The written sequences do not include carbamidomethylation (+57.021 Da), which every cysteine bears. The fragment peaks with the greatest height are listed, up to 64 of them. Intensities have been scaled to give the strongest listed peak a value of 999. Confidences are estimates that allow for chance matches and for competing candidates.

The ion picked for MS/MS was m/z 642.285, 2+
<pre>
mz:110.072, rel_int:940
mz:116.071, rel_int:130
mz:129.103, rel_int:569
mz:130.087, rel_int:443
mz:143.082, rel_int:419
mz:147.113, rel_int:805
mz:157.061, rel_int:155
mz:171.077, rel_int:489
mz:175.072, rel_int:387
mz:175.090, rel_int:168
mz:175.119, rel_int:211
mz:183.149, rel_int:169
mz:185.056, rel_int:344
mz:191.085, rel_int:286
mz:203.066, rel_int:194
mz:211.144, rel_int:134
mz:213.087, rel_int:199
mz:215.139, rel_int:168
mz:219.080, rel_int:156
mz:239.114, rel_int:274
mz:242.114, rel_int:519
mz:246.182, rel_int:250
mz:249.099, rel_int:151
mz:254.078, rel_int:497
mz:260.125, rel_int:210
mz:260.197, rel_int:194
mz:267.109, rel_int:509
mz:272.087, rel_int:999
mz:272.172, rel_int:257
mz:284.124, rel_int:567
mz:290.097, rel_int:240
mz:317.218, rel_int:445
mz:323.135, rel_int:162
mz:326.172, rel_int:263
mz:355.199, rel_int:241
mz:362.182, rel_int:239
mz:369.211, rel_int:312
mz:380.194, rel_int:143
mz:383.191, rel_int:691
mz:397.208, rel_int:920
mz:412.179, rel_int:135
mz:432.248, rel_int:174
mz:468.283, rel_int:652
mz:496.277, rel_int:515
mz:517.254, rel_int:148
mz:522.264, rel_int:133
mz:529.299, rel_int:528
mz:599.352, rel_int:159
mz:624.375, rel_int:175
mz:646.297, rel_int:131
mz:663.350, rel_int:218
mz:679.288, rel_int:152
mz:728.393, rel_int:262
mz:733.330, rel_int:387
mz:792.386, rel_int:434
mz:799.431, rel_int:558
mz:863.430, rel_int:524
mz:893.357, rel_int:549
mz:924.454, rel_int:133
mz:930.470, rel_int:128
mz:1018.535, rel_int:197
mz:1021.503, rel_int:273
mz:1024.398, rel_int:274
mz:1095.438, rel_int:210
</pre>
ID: DSSMAEM(ox)QQLK
Match confidence: 0.99
Formula: C50H86N14O21S2
Cleavages seen: 7 of 10
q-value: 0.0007
Precursor neutral mass: 1282.555 Da
Order taken from the database: D1-S2, M7-Q9
Peaks accounted for:
y1-H2O: 129.10
y1-NH3: 130.09
y1: 147.11
a2: 175.07
b2-H2O: 185.06
b2: 203.07
y2: 260.20
b3-H2O: 272.09
b3: 290.10
y5-CH4SO: 599.35
y5: 663.35
y6-CH4SO: 728.39
y6: 792.39
y7-CH4SO: 799.43
y7: 863.43
y8-CH4SO: 930.47

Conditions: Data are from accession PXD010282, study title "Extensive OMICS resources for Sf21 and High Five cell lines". Species in the dataset: Spodoptera frugiperda and Trichoplusia ni. The sample: strain: Sf21; material: cells; extract: tryptic peptides, high pH reversed-phase prefractionated; method: MaxQuant Andromeda peak list, HCD FTMS. Proteolysis: trypsin. The software merged each recognised isotope cluster into one peak at charge 1.